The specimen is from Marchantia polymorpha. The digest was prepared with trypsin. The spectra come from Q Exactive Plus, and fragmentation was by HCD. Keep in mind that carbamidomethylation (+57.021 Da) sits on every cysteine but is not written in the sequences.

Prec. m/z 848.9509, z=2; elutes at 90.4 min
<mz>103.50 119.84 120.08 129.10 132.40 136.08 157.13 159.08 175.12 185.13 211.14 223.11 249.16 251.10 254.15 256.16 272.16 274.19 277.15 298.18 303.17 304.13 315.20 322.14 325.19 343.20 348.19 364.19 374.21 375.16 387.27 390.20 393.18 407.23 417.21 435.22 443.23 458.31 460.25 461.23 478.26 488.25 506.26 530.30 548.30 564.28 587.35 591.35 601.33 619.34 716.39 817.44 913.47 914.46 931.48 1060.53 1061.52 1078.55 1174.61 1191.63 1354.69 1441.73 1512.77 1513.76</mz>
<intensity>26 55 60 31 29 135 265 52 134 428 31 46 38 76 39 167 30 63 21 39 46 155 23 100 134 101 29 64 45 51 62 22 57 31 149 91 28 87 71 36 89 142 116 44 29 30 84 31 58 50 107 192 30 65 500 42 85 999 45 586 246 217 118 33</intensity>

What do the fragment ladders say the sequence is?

The 2+ precursor ion, m/z 848.9509, has neutral mass 1695.887 Da.

y series from the C-terminal end, starting value H2O + H+ (19.018):
y1 175.12: +156.10 = R
y2 274.19: +99.07 = V
y3 387.27: +113.08 = L/I
y4 458.31: +71.04 = A
y5 587.35: +129.04 = E
y6 716.39: +129.04 = E
y7 817.44: +101.05 = T
y8 931.48: +114.04 = N
y9 1078.55: +147.07 = F
y10 1191.63: +113.08 = L/I
y11 1354.69: +163.06 = Y
y12 1441.73: +87.04 = S
y13 1512.77: +71.04 = A
How far from the last y ion to MH+? 184.12 = perhaps A + L/I (order unknown)

Starting from a proton (1.007), the b series reads from the N-terminus:
b2 185.13: +184.12 = perhaps A + L/I (order unknown)
b3 256.16: +71.03 = A
b4 343.20: +87.04 = S
b5 506.26: +163.06 = Y
b6 619.34: +113.08 = L/I

Reading, N- to C-terminus: (184.12 Da)ASYLFNTEEALVR (unresolved stretches are given as masses). Any L could be I.

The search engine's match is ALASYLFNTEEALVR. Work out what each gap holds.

- AL: calculated 184.121, observed 184.12
Peptide mass: 1695.883 Da (calculated).

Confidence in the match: 0.99
Peak assignments: y1 175.12 | y2 274.19 | y3 387.27 | y4 458.31 | y5 587.35 | y6 716.39 | y7 817.44 | y8 931.48 | y9 1078.55 | y10 1191.63 | y11 1354.69 | y12 1441.73 | y13 1512.77 | b2 185.13 | b3 256.16 | b4 343.20 | b5 506.26 | b6 619.34 | y8-H2O 913.47 | y8-NH3 914.46 | y9-H2O 1060.53 | y9-NH3 1061.52 | y10-NH3 1174.61 | b4-H2O 325.19 | b5-H2O 488.25 | b6-H2O 601.33 | a2 157.13 | a4 315.20 | a5 478.26 | a6 591.35 | internal AS 159.08 | internal SY-CO 223.11 | internal YL-CO 249.16 | internal SY 251.10 | internal LAS-H2O 254.15 | internal LAS 272.16 | internal YL 277.15 | internal ASY-H2O 304.13 | internal ASY 322.14 | internal SYL 364.19 | internal LASY 435.22 | imm F 120.08 | imm Y 136.08